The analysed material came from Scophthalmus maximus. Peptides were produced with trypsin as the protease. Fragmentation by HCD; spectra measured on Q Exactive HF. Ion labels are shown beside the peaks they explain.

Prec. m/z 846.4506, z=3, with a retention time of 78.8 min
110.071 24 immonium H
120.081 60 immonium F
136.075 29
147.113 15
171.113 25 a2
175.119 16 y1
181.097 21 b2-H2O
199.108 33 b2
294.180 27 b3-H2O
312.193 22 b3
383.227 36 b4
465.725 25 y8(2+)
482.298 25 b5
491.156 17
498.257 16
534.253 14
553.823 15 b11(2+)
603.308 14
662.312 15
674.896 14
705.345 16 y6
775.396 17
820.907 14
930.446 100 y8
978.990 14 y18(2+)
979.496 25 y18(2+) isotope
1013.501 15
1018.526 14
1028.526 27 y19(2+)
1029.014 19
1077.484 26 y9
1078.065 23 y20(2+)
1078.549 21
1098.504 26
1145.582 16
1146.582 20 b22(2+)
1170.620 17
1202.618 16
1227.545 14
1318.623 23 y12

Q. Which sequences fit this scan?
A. PTLAVVGFIHALGAIM(ox)PQAEMQAR (99%)

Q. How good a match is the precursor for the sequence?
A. Calculation gives m/z 846.4504, hence an error of +0.2 ppm.